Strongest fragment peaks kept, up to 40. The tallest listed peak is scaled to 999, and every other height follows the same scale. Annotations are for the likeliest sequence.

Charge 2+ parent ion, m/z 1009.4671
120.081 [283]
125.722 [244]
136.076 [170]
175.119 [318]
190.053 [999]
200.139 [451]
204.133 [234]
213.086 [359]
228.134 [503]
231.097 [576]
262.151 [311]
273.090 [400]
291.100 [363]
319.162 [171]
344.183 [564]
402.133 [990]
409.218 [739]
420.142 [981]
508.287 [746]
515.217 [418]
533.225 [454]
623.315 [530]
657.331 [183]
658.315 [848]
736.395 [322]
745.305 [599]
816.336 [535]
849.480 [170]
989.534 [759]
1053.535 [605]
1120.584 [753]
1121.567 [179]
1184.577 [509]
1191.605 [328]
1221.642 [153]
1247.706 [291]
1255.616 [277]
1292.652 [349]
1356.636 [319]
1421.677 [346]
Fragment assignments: imm F (120.081) | y1 (175.119) | b1 (190.053) | int. TE-H2O (213.086) | int. TE (231.097) | y2 (262.151) | b2-H2O (273.090) | b2 (291.100) | int. TEL (344.183) | b3-H2O (402.133) | y3 (409.218) | b3 (420.142) | y4 (508.287) | b4-H2O (515.217) | b4 (533.225) | y5 (623.315) | y6 (736.395) | b6-H2O (745.305) | b7-H2O (816.336) | y7 (849.480) | y9-CH4SO (989.534) | y9 (1053.535) | y10-CH4SO (1120.584) | y10 (1184.577) | y11 (1255.616)
Best hit: (+42.01)-M(+15.99)TELETAMGM(+15.99)IIDVFSR (confidence 99%)
Modified residues: acetylation on the N-terminus, oxidation on M1 and oxidation on M10
Monoisotopic mass: 2016.9206 Da
Precursor error: -0.5 ppm
Intensity explained: 74%
Backbone bonds with an ion: 14 of 16
Observed mass: 2016.920 Da

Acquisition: Species listed for the study: Mycobacterium tuberculosis and Homo sapiens. Experimental condition: extract: FASP tryptic digest. Digestion protease: trypsin. MS instrument: Q Exactive | fragmentation: HCD.